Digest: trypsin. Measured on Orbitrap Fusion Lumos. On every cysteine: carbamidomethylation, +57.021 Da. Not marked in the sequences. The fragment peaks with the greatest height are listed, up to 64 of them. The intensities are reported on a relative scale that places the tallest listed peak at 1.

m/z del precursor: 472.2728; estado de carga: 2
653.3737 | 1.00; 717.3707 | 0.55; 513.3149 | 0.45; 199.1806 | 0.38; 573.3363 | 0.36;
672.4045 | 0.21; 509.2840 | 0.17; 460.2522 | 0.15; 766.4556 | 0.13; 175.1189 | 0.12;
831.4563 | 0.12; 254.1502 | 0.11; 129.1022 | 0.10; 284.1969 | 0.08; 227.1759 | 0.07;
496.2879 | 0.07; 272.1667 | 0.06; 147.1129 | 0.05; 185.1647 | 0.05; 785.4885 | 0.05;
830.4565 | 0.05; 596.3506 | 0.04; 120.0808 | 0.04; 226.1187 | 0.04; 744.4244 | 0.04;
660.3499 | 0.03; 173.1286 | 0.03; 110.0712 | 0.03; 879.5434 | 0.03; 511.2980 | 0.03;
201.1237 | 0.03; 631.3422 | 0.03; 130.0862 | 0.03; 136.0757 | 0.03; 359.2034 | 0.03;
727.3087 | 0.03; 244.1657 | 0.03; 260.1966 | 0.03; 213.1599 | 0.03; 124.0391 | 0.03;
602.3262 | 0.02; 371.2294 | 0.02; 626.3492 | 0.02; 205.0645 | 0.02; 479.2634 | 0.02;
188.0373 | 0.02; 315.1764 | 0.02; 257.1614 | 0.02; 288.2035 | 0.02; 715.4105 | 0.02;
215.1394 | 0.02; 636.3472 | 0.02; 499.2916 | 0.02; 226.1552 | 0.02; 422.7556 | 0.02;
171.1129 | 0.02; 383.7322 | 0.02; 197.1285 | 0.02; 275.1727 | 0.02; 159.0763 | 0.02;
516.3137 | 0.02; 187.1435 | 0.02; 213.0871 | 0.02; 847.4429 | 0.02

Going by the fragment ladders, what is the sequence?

Precursor m/z = 472.2728, charge = 2+, neutral mass = 942.531 Da.

y series, C-terminal end first, starting from the mass of water plus a proton (19.018):
y1 175.1189: +156.1011 = R
y2 288.2035: +113.0846 = L/I
y4 513.3149: +225.1114 = a gap that fits P + Q (order open)
y5 660.3499: +147.0350 = M(+15.99)
y6 717.3707: +57.0208 = G
y7 830.4565: +113.0858 = L/I
Spacing between the final y ion and MH+: 113.08 = L/I

b series (read from the N-terminus; start 1.007, a proton):
b2 227.1759: +226.1686 = a gap consistent with L/I + L/I
b3 284.1969: +57.0210 = G

Together the steps give LLGM[Oxidation][225.1114 Da]LR, with each open stretch written as its mass. Any L could be I.

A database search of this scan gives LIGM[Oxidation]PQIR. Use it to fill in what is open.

Gap 225.1114 -> PQ (225.111)
Total: 942.532 Da calculated, 942.531 Da from the precursor.

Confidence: 99%
Fragment ions: 175.1189 = y1 | 199.1806 = a2 | 227.1759 = b2 | 257.1614 = y4^2 | 284.1969 = b3 | 288.2035 = y2 | 496.2879 = y4-NH3 | 513.3149 = y4 | 596.3506 = y5-CH4SO | 653.3737 = y6-CH4SO | 660.3499 = y5 | 717.3707 = y6 | 766.4556 = y7-CH4SO | 830.4565 = y7
Further peaks fit a co-eluting peptide: GTLVITSPR, charge 2, m/z 472.28; its peaks: 159.0763 = b2 | 359.2034 = y3 | 371.2294 = b4 | 460.2522 = y4 | 573.3363 = y5 | 672.4045 = y6 | 785.4885 = y7